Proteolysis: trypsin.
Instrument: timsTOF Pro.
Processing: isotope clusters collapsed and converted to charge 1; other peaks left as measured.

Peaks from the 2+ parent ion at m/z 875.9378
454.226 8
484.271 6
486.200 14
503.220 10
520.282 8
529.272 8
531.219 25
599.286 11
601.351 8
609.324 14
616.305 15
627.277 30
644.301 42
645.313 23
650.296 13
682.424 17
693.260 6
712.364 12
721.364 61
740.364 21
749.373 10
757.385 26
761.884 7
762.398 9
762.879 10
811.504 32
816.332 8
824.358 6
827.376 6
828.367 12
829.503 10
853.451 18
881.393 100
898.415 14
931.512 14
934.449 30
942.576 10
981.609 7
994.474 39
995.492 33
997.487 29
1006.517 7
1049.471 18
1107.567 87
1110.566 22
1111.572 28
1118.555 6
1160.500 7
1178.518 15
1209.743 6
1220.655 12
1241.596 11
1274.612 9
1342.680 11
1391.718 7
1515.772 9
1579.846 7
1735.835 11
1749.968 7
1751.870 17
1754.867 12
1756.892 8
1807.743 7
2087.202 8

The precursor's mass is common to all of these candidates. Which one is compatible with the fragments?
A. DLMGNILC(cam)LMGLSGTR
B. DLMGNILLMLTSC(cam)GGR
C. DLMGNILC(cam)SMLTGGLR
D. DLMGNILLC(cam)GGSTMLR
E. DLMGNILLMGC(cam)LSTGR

D: DLMGNILLC(cam)GGSTMLR.

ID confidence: 0.99
Marked peaks: {"y4": 520.282, "y7": 721.364, "y8": 881.393, "y9": 994.474, "y10": 1107.567, "y11": 1220.655, "y13": 1391.718, "y14++": 761.884, "b5": 531.219, "b6": 644.301, "b7": 757.385, "b6-NH3": 627.277, "b7-NH3": 740.364, "b8-NH3": 853.451, "a6": 616.305}